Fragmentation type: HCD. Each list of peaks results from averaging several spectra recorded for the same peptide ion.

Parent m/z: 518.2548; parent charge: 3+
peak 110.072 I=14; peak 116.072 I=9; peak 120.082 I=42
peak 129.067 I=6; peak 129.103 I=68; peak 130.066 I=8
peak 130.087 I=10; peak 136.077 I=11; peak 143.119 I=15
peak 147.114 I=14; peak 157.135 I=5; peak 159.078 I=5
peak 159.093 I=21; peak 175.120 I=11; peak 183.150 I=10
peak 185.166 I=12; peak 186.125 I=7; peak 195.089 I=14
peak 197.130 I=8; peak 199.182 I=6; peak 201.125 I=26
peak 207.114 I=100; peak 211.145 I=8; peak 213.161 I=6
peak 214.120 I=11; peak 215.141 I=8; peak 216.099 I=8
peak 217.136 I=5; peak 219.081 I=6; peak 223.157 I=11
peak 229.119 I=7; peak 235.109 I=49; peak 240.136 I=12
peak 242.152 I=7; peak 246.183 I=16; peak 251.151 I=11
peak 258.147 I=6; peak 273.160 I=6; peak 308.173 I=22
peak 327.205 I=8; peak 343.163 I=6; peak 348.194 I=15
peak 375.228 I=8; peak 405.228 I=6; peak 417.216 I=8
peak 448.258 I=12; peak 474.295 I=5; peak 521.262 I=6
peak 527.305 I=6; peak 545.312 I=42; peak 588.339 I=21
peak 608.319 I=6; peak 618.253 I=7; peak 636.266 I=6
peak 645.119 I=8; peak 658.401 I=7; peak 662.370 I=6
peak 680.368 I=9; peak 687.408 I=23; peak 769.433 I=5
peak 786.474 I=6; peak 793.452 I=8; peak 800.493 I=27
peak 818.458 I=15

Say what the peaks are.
[(147.114, "y1 +K"), (448.258, "y4 +PGF"), (545.312, "y5 +P"), (273.160, "y5^2"), (658.401, "y6 +L"), (219.081, "b2 +M(ox)A"), (636.266, "b7"), (129.103, "y1-H2O"), (130.087, "y1-NH3"), (769.433, "y7-NH3"), (120.082, "F immonium")]

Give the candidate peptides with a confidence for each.
M(ox)ASVSSGMQLPPGFK
Probability correct: 95%

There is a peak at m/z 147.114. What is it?
The peak at m/z 147.114 is the ion y1, which here means the last residue (K), charge 1+.

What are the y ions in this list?
y1, y4, y5 and y6.

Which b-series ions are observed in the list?
b2 and b7.

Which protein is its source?
Nucleoid-associated protein YbaB (ybaB, P0A8B5), residues 92 to 106.